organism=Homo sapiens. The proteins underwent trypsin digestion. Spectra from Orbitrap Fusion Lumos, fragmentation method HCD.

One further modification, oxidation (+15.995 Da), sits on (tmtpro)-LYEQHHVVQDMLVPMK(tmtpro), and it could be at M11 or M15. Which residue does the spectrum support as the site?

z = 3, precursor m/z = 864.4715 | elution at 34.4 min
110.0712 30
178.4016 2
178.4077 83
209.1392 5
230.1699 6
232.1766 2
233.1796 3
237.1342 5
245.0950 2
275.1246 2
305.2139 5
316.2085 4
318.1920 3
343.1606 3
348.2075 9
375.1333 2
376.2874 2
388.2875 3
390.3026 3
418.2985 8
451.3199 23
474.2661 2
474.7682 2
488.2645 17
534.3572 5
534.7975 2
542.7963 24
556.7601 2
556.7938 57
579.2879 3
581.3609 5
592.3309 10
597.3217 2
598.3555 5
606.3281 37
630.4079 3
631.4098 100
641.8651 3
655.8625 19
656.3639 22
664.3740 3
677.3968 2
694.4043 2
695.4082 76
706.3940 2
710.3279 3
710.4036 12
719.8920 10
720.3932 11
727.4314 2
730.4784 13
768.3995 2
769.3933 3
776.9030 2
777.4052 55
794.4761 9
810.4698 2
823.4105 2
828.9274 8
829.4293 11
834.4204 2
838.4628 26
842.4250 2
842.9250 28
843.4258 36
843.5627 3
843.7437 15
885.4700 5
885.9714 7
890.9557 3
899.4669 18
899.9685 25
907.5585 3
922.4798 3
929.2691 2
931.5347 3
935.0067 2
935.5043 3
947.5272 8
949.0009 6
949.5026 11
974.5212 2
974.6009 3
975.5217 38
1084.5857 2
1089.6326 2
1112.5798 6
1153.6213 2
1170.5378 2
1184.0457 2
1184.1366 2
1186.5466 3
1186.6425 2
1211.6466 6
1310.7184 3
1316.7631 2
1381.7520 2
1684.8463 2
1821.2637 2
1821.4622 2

Modified at M15: (tmtpro)-LYEQHHVVQDMLVPM(ox)K(tmtpro). Ion evidence (y(3) at 695.4082, b(11)^2 at 842.9250 and b(12)^2 at 899.4669) fits M15, not M11.

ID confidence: very strong
Matched peaks:
631.4098 → y(3)-CH4SO
695.4082 → y(3)
556.7938 → b(6)^2
777.4052 → b(10)^2
975.5217 → b(5)
606.3281 → b(7)^2
843.4258 → b(11)^2+i
110.0712 → imm(H)
842.9250 → b(11)^2
838.4628 → b(4)
899.9685 → b(12)^2+i
451.3199 → y(1)
656.3639 → b(8)^2+i
655.8625 → b(8)^2
899.4669 → b(12)^2
488.2645 → b(5)^2
730.4784 → y(4)-CH4SO
710.4036 → b(3)
949.5026 → b(13)^2+i
720.3932 → b(9)^2+i
719.8920 → b(9)^2
794.4761 → y(4)
348.2075 → y(3)^2
947.5272 → a(5)
418.2985 → b(1)
1211.6466 → b(7)
949.0009 → b(13)^2
1112.5798 → b(6)
237.1342 → int. HV
209.1392 → int. HV-CO
534.3572 → y(2)-CH4SO
305.2139 → whole tag
581.3609 → b(2)
598.3555 → y(2)
316.2085 → y(3)-CH4SO^2
974.6009 → y(6)-CH4SO
1310.7184 → b(8)
890.9557 → b(12)-NH3^2
843.5627 → y(5)-CH4SO
390.3026 → a(1)
907.5585 → y(5)
343.1606 → int. VQD
1089.6326 → y(7)-CH4SO
1153.6213 → y(7)
597.3217 → b(7)-H2O^2
810.4698 → a(4)
768.3995 → b(10)-H2O^2
1084.5857 → a(6)
677.3968 → y(3)-H2O
275.1246 → int. HH
1684.8463 → b(11)
375.1333 → int. QDM
1316.7631 → y(9)-CH4SO
245.0950 → int. PM(ox)